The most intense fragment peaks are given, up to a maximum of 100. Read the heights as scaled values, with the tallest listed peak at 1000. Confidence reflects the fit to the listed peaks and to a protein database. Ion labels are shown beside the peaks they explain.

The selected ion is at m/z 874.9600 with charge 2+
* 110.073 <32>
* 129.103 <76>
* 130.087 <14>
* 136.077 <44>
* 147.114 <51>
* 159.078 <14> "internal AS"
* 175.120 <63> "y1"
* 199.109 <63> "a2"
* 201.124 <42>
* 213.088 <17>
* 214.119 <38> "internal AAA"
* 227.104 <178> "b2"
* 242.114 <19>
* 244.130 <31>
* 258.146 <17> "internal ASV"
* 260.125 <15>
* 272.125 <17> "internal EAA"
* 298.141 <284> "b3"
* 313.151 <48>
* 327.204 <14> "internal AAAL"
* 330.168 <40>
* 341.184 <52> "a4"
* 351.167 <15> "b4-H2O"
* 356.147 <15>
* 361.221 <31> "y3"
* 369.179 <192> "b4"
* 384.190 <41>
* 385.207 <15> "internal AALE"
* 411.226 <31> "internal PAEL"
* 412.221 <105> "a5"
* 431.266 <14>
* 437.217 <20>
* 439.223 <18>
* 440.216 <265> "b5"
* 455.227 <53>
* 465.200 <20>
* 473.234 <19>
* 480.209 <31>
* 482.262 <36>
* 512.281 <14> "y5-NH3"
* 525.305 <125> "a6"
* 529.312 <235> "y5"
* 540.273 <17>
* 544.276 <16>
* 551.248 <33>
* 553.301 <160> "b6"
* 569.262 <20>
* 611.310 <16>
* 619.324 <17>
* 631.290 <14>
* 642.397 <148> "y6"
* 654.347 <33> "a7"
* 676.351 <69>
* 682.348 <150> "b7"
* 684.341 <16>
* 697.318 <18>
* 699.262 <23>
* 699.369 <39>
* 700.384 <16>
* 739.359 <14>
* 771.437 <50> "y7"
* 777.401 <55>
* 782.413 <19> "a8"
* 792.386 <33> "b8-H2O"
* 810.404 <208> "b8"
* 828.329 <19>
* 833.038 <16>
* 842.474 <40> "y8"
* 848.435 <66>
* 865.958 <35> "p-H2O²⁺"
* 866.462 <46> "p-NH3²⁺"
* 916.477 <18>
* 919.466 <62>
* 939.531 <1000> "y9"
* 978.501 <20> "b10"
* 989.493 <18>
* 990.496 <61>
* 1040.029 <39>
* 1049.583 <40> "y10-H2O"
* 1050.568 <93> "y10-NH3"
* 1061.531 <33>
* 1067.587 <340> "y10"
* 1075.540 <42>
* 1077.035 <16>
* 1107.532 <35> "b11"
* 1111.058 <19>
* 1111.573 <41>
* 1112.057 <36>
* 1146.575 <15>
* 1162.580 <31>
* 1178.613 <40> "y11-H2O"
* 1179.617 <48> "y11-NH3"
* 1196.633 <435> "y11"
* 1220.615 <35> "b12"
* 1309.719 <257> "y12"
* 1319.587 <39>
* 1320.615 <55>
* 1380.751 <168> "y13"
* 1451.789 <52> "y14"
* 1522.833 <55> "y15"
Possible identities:
- PEAAALEQPAELPASVR [probable]
Molecular formula: C76H125N21O26; Precursor error: -2.9 ppm; Intensity explained: 76%

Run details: Sample species: Homo sapiens. Peptides were fragmented with HCD.